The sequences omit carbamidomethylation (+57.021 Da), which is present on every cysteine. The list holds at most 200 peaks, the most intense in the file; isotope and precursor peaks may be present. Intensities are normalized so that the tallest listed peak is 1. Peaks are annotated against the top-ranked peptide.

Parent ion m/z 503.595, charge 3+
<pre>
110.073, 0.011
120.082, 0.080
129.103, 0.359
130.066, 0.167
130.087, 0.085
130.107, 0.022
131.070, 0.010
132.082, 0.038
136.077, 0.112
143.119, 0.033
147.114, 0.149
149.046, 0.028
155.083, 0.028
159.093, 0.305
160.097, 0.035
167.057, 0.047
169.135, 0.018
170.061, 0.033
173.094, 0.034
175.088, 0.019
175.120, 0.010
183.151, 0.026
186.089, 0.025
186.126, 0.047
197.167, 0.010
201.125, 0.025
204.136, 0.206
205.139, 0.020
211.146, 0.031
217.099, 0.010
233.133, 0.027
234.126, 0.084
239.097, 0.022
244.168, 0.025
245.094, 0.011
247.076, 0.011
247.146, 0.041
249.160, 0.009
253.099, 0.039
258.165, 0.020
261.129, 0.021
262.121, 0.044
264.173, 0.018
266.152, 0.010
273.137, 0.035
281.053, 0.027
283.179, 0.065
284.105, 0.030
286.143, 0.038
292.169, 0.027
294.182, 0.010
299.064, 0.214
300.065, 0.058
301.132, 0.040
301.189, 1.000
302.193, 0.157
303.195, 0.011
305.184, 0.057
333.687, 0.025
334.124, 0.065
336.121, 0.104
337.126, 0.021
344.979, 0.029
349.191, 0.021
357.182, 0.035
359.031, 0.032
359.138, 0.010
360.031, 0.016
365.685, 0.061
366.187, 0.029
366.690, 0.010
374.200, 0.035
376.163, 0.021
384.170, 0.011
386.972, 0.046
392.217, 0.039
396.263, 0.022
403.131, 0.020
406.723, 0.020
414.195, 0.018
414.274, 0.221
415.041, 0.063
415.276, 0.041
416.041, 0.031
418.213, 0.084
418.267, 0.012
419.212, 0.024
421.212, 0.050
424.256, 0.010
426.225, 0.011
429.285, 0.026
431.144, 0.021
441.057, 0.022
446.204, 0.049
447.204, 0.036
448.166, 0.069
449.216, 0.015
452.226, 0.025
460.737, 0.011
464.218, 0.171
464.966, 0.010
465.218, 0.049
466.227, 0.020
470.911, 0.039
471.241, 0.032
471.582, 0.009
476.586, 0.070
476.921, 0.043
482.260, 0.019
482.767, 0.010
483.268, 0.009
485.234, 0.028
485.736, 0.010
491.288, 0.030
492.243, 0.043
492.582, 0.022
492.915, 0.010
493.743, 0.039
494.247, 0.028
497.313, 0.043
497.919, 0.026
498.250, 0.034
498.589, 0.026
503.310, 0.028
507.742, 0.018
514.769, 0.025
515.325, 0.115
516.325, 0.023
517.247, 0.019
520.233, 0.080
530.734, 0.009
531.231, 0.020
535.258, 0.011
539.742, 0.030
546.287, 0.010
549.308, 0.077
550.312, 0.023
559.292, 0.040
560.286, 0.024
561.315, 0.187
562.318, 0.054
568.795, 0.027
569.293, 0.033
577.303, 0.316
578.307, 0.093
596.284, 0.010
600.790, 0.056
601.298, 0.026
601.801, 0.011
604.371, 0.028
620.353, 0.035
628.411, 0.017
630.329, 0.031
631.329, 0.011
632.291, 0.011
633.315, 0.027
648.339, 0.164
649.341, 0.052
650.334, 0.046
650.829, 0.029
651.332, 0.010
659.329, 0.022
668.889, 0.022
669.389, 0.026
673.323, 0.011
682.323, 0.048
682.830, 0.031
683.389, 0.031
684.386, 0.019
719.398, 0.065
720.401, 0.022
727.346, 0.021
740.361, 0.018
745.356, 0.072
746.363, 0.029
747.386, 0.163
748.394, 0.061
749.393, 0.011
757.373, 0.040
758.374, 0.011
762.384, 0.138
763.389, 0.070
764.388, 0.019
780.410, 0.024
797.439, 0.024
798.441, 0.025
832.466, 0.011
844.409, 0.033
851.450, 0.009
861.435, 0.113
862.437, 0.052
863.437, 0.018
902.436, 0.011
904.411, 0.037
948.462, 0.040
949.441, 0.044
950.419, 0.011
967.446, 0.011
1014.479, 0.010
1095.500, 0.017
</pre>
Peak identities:
- 147.114: y1
- 204.136: y2
- 301.189: y3
- 414.274: y4
- 561.315: y5
- 747.386: y6
- 374.200: y6 2+
- 861.435: y7
- 292.169: b2
- 349.191: b3
- 464.218: b4
- 577.303: b5
- 648.339: b6
- 762.384: b7
- 948.462: b8
- 1095.500: b9
- 129.103: y1-H2O
- 130.087: y1-NH3
- 186.126: y2-H2O
- 283.179: y3-H2O
- 396.263: y4-H2O
- 497.313: y5-CH4SO
- 683.389: y6-CH4SO
- 365.685: y6-NH3 2+
- 797.439: y7-CH4SO
- 844.409: y7-NH3
- 514.769: y9-NH3 2+
- 600.790: y11-NH3 2+
- 682.323: y12-NH3 2+
- 446.204: b4-H2O
- 559.292: b5-H2O
- 630.329: b6-H2O
- 745.356: b7-NH3
- 539.742: b9-NH3 2+
- 596.284: b10-NH3 2+
- 673.323: b12-NH3 2+
- 264.173: a2
- 549.308: a5
- 482.260: prec-CH4SO 3+
- 497.919: prec-NH3 3+
- 155.083: internal-PG
- 183.151: internal-IP-CO
- 186.089: internal-AN
- 211.146: internal-IP
- 233.133: internal-M(ox)I-CO
- 261.129: internal-M(ox)I
- 273.137: internal-NW-CO
- 286.143: internal-GDL
- 301.132: internal-NW
- 334.124: internal-WM(ox)
- 336.121: internal-YGD
- 357.182: internal-GDLA
- 448.166: internal-NWM(ox)
- 136.077: immonium Y
- 159.093: immonium W
- 130.107: y1-H2O M+1
- 160.097: immonium W M+1
- 205.139: y2 M+1
- 302.193: y3 M+1
- 303.195: y3 M+2
- 337.126: internal-YGD M+1
- 366.187: y6-NH3 2+ M+1
- 366.690: y6-NH3 2+ M+2
- 415.276: y4 M+1
- 465.218: b4 M+1
- 498.250: prec-NH3 3+ M+1
- 498.589: prec-NH3 3+ M+2
- 550.312: a5 M+1
- 562.318: y5 M+1
- 578.307: b5 M+1
- 631.329: b6-H2O M+1
- 649.341: b6 M+1
- 682.830: y12-NH3 2+ M+1
- 746.363: b7-NH3 M+1
- 748.394: y6 M+1
- 749.393: y6 M+2
- 763.389: b7 M+1
- 764.388: b7 M+2
- 862.437: y7 M+1
- 863.437: y7 M+2
Best candidate: KYGDLANWM(ox)IPGK (very strong, 99%)
Mods: oxidation on M9
Bonds covered: 11 of 12
Measured neutral mass: 1507.763 Da

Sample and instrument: Source organism: Homo sapiens. Ions fragmented via HCD.